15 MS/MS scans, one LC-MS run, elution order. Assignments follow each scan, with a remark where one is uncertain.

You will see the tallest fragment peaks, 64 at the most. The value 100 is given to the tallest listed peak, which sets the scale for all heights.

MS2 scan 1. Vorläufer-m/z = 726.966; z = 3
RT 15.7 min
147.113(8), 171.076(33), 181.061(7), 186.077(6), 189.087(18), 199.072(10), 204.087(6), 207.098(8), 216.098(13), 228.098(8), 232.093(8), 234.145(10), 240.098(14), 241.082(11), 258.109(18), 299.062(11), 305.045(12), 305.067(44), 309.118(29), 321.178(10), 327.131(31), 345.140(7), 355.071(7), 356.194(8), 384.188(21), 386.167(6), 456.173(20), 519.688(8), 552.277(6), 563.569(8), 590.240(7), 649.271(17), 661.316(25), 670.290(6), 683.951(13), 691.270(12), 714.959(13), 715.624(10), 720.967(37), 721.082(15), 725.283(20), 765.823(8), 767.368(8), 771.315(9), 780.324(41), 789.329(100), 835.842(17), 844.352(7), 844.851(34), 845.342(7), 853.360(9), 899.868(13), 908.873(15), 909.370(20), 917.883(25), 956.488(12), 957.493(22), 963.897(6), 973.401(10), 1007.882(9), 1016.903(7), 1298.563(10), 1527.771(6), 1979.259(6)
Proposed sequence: ESQEQPVSDSHQQPNESSK with a calcium ion in place of two protons (+37.947 Da); the site is not settled, 40%
Assigned peaks: y1 = 147.113, a2 = 189.087, b2-H2O = 199.072, int(SQ) = 216.098, y2 = 234.145, int(QE-H2O) = 240.098, int(QE) = 258.109, y3 = 321.178, b3-H2O = 327.131, b3 = 345.140, int(QEQ) = 386.167, b4-H2O = 456.173, y6 = 661.316, y18+++ = 683.951, y12++ = 691.270, p-H2O+++ = 720.967, y14-H2O++ = 780.324, y14++ = 789.329, y15-H2O++ = 844.352, y15-NH3++ = 844.851, y15++ = 853.360, y16-H2O++ = 908.873, y16-NH3++ = 909.370, y16++ = 917.883, y17-NH3++ = 973.401, b18-H2O++ = 1007.882, b18++ = 1016.903

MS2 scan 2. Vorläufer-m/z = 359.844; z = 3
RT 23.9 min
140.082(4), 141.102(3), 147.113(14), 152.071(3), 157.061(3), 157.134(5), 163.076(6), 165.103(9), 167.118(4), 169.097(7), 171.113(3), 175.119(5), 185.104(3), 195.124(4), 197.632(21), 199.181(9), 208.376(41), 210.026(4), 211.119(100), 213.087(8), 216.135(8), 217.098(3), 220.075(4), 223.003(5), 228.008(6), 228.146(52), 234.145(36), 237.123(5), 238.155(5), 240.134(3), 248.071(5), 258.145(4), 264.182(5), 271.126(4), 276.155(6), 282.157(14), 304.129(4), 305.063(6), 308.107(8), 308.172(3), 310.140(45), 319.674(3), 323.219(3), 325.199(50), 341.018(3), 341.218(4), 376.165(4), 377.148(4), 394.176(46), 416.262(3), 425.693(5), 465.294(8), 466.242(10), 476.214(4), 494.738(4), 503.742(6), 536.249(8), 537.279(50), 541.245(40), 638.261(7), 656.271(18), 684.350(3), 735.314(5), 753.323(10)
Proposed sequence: ARPPDFC(cam)SK, 99%
Bond coverage: 8 of 8
Residues whose order the peaks leave open: none
Assigned peaks: y1 = 147.113, b2-NH3 = 211.119, int(PD) = 213.087, y2-H2O = 216.135, int(C(cam)S-CO) = 220.075, b2 = 228.146, y2 = 234.145, int(C(cam)S) = 248.071, y4++ = 271.126, int(FC(cam)) = 308.107, b3-NH3 = 308.172, int(PPD) = 310.140, b3 = 325.199, y3-H2O = 376.165, y3-NH3 = 377.148, y3 = 394.176, y7++ = 425.693, int(RPPD) = 466.242, y8-H2O++ = 494.738, y8++ = 503.742, b5 = 537.279, y4 = 541.245, y5-H2O = 638.261, y5 = 656.271, b6 = 684.350, y6-H2O = 735.314, y6 = 753.323

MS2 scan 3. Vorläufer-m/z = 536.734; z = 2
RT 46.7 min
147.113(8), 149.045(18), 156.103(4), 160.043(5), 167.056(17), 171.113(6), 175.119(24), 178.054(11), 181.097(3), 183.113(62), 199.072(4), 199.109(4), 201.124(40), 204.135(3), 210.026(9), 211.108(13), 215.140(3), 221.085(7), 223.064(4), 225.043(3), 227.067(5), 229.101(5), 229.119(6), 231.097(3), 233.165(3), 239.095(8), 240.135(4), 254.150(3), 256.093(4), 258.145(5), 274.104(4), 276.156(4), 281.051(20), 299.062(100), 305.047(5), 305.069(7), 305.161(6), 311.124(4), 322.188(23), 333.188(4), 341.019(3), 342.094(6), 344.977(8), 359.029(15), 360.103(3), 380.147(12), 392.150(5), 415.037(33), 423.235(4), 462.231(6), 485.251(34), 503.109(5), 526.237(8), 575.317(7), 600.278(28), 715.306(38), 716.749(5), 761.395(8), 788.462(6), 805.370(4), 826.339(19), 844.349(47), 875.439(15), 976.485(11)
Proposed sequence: EVEDDYFR, 99%
Bond coverage: 6 of 7
Residues whose order the peaks leave open: E1-V2
Assigned peaks: y1 = 175.119, a2 = 201.124, b2-H2O = 211.108, b2 = 229.119, y2-NH3 = 305.161, y2 = 322.188, int(EDD-H2O) = 342.094, int(EDD) = 360.103, y3 = 485.251, y4 = 600.278, y5 = 715.306, y6-H2O = 826.339, y6 = 844.349

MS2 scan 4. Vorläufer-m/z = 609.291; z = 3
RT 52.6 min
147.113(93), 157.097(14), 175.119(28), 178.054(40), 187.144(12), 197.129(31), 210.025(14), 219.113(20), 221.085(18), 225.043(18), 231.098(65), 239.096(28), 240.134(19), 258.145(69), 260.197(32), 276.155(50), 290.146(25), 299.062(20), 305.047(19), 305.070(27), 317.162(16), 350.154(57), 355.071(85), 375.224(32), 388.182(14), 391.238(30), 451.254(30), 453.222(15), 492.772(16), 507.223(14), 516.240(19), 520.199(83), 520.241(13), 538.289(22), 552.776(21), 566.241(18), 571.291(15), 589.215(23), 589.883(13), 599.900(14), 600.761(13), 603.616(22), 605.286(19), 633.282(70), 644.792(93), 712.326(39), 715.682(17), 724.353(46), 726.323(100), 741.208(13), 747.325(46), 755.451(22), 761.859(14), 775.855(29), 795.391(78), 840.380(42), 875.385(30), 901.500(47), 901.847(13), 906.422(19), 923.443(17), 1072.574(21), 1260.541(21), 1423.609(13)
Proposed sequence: M(ox)RD(-h2o)FINQQADAYVEK, 40%
Assigned peaks: y1 = 147.113, y2-H2O = 258.145, y2 = 276.155, y3 = 375.224, b6++ = 388.182, y8-H2O++ = 453.222, b8++ = 516.240, y4 = 538.289, b10-NH3++ = 600.761, p-NH3+++ = 603.616, b11++ = 644.792, y6 = 724.353, b12++ = 726.323, y13++ = 761.859, b13++ = 775.855, y7 = 795.391, b14++ = 840.380, y8-NH3 = 906.422, y8 = 923.443

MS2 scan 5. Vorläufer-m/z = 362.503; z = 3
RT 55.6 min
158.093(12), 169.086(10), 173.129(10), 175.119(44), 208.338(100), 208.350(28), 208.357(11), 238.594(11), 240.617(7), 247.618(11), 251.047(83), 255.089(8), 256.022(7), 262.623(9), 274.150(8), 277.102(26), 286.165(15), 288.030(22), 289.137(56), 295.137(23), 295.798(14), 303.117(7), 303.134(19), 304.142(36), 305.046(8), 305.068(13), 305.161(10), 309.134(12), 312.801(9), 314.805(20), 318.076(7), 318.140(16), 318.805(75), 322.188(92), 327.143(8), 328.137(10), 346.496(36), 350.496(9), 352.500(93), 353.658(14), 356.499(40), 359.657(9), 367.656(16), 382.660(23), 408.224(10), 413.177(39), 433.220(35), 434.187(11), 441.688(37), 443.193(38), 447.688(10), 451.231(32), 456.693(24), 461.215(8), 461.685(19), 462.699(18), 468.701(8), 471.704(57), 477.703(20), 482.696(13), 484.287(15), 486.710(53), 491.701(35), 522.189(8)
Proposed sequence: LSPVAEEFR with a calcium ion in place of two protons (+37.947 Da); the site is not settled, 90%
Assigned peaks: y1-NH3 = 158.093, a2 = 173.129, y1 = 175.119, y7+++ = 295.798, y2-NH3 = 305.161, y2 = 322.188, p-H2O+++ = 356.499, y3-H2O = 433.220, y7-H2O++ = 434.187, y7++ = 443.193, y3 = 451.231, y8-H2O++ = 477.703, y8++ = 486.710

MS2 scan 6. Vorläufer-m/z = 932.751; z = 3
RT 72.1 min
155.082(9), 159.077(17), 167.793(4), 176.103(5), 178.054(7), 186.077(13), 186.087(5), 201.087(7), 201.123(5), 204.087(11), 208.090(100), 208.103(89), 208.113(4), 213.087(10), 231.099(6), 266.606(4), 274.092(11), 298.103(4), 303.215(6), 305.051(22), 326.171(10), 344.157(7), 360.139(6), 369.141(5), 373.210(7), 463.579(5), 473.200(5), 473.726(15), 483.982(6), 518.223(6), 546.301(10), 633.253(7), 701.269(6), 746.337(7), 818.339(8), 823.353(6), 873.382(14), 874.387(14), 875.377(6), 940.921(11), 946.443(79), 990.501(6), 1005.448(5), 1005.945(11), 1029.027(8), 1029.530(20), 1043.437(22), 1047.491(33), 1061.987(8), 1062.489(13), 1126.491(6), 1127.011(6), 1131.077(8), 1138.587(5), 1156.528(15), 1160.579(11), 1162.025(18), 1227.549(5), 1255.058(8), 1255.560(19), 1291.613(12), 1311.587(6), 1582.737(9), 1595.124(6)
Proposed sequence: SAQGEAEIETEETEMLTPGMDNERK isolated at M+1, 99%
Bond coverage: 13 of 24
Residues whose order the peaks leave open: S1-A2, A6-E7, T10-E14, P18-D21, N22-E23, R24-K25
Assigned peaks: b2 = 159.077, y2 = 303.215, b4 = 344.157, int(ETE) = 360.139, b5 = 473.200, y8++ = 473.726, y4 = 546.301, y16++ = 940.921, y8 = 946.443, y17++ = 1005.448, y17++ isotope = 1005.945, y9 = 1047.491, y18++ = 1061.987, y18++ isotope = 1062.489, y10 = 1160.579, y20++ = 1162.025, y22++ = 1255.058, y22++ isotope = 1255.560, y11 = 1291.613

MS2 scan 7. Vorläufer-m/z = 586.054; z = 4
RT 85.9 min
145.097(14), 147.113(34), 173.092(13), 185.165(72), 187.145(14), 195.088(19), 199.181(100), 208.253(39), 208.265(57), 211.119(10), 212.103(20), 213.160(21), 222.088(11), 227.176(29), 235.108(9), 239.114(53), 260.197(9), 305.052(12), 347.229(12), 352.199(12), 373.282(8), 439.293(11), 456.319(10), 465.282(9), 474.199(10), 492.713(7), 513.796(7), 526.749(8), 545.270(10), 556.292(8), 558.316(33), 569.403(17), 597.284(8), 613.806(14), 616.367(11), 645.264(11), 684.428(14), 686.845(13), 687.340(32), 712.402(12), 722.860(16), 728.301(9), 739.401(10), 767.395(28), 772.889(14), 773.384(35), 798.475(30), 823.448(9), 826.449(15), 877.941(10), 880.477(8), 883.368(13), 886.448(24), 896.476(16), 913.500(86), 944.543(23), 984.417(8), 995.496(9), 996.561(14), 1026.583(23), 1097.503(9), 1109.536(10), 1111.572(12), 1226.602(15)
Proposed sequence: AKMDAKQEPNLQVDHM(ox)NLLK isolated at M+2, 40%
Assigned peaks: y1 = 147.113, y3++ = 187.145, y2 = 260.197, y3 = 373.282, y7 = 886.448

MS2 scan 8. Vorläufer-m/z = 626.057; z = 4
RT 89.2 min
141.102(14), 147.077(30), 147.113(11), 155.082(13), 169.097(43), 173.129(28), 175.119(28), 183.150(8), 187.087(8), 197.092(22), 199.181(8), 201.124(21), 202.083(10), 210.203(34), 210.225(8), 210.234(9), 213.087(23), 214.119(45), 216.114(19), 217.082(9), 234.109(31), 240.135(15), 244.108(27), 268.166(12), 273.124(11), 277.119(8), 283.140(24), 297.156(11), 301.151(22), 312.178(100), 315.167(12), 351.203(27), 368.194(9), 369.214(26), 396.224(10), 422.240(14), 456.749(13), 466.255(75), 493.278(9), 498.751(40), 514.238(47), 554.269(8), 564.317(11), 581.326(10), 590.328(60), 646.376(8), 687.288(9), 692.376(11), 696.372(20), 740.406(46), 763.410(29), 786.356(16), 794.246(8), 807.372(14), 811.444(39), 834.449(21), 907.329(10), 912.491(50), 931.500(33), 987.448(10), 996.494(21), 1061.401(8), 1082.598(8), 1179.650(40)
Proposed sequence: THPM(ox)HSRC(cam)SPDPGLTALLSDHR, 75%; THP(ox)MHSRC(cam)SPDPGLTALLSDHR, 5%
Localization is not certain.
Assigned peaks under the best match: y1 = 175.119, int(PGL) = 268.166, y2 = 312.178, int(PGLT) = 369.214, y8++ = 456.749, y4 = 514.238, y11-H2O++ = 581.326, y11++ = 590.328, y13++ = 696.372, y6 = 740.406, y7 = 811.444, y8 = 912.491, y10 = 1082.598, y11 = 1179.650

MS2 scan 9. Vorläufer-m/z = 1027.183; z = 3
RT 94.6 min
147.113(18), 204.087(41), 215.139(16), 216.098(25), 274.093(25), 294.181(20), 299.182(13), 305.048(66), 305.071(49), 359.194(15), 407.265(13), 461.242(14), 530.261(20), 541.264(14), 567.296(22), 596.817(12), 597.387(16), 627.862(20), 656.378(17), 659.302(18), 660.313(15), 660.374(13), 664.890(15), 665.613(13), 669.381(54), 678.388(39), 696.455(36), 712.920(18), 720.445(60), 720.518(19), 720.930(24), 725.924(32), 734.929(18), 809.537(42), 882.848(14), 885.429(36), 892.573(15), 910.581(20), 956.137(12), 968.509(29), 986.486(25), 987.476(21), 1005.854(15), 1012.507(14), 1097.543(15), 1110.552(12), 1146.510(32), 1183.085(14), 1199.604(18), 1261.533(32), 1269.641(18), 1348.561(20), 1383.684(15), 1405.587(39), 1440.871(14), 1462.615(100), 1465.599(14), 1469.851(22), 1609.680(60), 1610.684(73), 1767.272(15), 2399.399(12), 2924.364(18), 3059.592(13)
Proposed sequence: AARVKAVLTSQETLFGGSDC(cam)TGNFC(cam)LFK isolated at M+2, 99%
Bond coverage: 19 of 27
Residues whose order the peaks leave open: A1-R3, V4-A6, S10-E12, G22-F24
Assigned peaks: y1 = 147.113, int(LT) = 215.139, int(SQ) = 216.098, y2 = 294.181, b3 = 299.182, y3 = 407.265, y4 = 567.296, b6 = 597.387, b12++ = 627.862, b13-H2O++ = 669.381, b13++ = 678.388, b7 = 696.455, b14-H2O++ = 725.924, b14++ = 734.929, b8 = 809.537, y7 = 885.429, b9-H2O = 892.573, b9 = 910.581, y8 = 986.486, y9 = 1146.510, y10 = 1261.533, y11 = 1348.561, y12 = 1405.587, y13 = 1462.615, y14 = 1609.680, y14 isotope = 1610.684

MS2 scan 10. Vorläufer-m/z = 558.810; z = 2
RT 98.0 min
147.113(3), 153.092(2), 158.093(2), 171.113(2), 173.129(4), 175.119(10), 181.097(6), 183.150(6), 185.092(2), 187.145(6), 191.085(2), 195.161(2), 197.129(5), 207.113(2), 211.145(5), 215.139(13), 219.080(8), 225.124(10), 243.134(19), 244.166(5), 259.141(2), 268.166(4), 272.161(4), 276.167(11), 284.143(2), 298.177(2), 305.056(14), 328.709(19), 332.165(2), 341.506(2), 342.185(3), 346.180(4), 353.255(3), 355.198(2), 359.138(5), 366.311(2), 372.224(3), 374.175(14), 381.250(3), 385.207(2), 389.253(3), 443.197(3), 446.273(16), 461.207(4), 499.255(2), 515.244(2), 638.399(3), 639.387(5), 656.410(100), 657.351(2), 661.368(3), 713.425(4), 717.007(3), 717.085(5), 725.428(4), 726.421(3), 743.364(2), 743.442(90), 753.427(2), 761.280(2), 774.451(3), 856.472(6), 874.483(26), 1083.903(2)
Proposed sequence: (fo)-TLMSPLGITR, 85%
Bond coverage: 7 of 9
Residues whose order the peaks leave open: T1-L2, P5-L6
Assigned peaks: y1-NH3 = 158.093, int(LG) = 171.113, y1 = 175.119, int(PL-CO) = 183.150, int(SP) = 185.092, int(MS-CO) = 191.085, int(PL) = 211.145, a2 = 215.139, int(MS) = 219.080, b2-H2O = 225.124, b2 = 243.134, y2-NH3 = 259.141, int(PLG) = 268.166, int(GIT) = 272.161, y2 = 276.167, int(SPL) = 298.177, y6++ = 328.709, int(LMS) = 332.165, a3 = 346.180, int(SPLG) = 355.198, y7++ = 372.224, b3 = 374.175, int(PLGI) = 381.250, y3 = 389.253, b4-H2O = 443.197, y4 = 446.273, b4 = 461.207, y6-H2O = 638.399, y6-NH3 = 639.387, y6 = 656.410, y7-H2O = 725.428, y7-NH3 = 726.421, y7 = 743.442, y8-H2O = 856.472, y8 = 874.483

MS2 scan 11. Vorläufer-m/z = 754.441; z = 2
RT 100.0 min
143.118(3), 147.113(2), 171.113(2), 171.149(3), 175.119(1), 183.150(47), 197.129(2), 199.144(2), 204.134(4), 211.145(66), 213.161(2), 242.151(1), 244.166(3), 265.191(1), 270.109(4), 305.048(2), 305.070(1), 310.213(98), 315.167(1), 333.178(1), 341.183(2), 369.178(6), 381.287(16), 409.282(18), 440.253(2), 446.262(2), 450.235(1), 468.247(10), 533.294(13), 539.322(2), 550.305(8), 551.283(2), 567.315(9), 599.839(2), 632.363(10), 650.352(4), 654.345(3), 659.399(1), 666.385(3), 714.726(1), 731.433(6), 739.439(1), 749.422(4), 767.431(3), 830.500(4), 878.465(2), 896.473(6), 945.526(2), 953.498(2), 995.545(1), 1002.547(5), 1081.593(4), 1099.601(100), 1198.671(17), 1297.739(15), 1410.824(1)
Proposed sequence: PIVVPGDVVVSLEGK, 99%
Bond coverage: 14 of 14
Residues whose order the peaks leave open: none
Assigned peaks: y1 = 147.113, int(VV-CO) = 171.149, a2 = 183.150, int(VP) = 197.129, int(VV) = 199.144, y2 = 204.134, b2 = 211.145, int(IV) = 213.161, int(PGD) = 270.109, b3 = 310.213, y3-H2O = 315.167, y3 = 333.178, int(VPGD) = 369.178, a4 = 381.287, b4 = 409.282, y4 = 446.262, int(PGDVV) = 468.247, y5 = 533.294, y11++ = 550.305, int(PGDVVV) = 567.315, y12++ = 599.839, y6 = 632.363, y7 = 731.433, y8 = 830.500, y9 = 945.526, y10 = 1002.547, y11-H2O = 1081.593, y11 = 1099.601, y12 = 1198.671, y13 = 1297.739, y14 = 1410.824

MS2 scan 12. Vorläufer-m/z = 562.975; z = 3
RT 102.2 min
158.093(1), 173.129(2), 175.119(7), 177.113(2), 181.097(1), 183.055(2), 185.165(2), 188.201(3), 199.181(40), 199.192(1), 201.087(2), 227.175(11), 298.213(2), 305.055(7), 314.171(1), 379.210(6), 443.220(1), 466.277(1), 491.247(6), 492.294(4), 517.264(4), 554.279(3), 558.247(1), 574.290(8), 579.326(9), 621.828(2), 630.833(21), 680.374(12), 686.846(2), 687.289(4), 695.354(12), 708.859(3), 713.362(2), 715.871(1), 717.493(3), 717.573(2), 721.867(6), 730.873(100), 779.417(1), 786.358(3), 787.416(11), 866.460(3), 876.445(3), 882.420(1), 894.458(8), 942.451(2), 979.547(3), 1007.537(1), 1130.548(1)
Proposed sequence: no confident match

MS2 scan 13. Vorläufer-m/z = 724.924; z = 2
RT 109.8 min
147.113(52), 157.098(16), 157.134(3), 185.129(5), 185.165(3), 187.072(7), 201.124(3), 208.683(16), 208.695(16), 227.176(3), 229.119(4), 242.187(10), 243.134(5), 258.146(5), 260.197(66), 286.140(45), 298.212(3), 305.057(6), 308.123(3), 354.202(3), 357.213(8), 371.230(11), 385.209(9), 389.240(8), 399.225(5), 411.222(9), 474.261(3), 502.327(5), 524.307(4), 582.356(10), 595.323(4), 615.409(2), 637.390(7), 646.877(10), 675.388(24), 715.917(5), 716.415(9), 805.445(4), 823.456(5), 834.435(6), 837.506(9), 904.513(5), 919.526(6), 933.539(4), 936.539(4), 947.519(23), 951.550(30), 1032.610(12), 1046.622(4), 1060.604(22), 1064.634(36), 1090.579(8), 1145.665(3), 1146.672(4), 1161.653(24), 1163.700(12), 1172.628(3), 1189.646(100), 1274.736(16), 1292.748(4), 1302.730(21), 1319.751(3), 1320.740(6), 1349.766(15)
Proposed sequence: no reliable match

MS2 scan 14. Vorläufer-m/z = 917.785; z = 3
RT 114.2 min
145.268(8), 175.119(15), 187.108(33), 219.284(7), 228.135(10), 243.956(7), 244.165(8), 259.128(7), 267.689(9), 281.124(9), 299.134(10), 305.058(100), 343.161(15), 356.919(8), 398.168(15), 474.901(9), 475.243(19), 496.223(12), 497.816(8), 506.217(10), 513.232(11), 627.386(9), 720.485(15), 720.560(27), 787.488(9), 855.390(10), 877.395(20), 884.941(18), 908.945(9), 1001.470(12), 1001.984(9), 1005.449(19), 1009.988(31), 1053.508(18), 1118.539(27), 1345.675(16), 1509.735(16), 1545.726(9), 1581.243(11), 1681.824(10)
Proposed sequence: DVQSTLSPGDQLYQVIQSWEHYR isolated at M+2, 90%
Bond coverage: 9 of 22
Residues whose order the peaks leave open: D1-Q3, S4-L6, P8-Y13, Q14-V15, S18-E20, H21-Y22
Assigned peaks: y1 = 175.119, a2 = 187.108, b3 = 343.161, int(PGDQ) = 398.168, y3 = 475.243, b5-H2O = 513.232, y6 = 877.395, y16-NH3++ = 1001.470, y7 = 1005.449, y16++ = 1009.988, y17++ = 1053.508, y8 = 1118.539, y10 = 1345.675

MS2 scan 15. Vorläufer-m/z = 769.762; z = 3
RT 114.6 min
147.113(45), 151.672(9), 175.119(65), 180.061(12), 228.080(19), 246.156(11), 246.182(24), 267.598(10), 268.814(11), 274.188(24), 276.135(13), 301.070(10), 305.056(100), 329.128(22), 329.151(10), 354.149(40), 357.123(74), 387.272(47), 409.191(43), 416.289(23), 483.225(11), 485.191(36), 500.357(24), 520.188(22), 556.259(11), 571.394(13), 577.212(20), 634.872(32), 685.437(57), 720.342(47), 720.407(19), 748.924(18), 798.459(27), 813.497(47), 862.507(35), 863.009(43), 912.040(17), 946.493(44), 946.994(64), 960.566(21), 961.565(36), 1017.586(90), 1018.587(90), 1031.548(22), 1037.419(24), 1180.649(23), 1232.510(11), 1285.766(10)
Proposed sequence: C(pyrocam)PLMVKVLDAVRGSPAVDVAVK, 40%
Assigned peaks: y1 = 147.113, y2 = 246.182, b3 = 354.149, y4 = 416.289, b4 = 485.191, y13++ = 634.872, y15++ = 748.924, y17++ = 862.507, y17++ isotope = 863.009, y18++ = 912.040, b18++ = 946.493, b18++ isotope = 946.994, b20++ = 1031.548

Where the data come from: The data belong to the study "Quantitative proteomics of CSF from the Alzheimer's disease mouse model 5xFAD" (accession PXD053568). The analysed material came from Mus musculus. The study tests how amyloid pathology in the 5xFAD Alzheimer's disease mouse model changes the cerebrospinal fluid proteome, using an improved CSF collection method. CSF from 7-month-old 5xFAD mice and wild-type littermates (n = 5 each) was analysed by label-free LC-MS/MS with both data-dependent and data-independent acquisition. Proteolysis: trypsin. Instrument and fragmentation method: Q Exactive HF, HCD.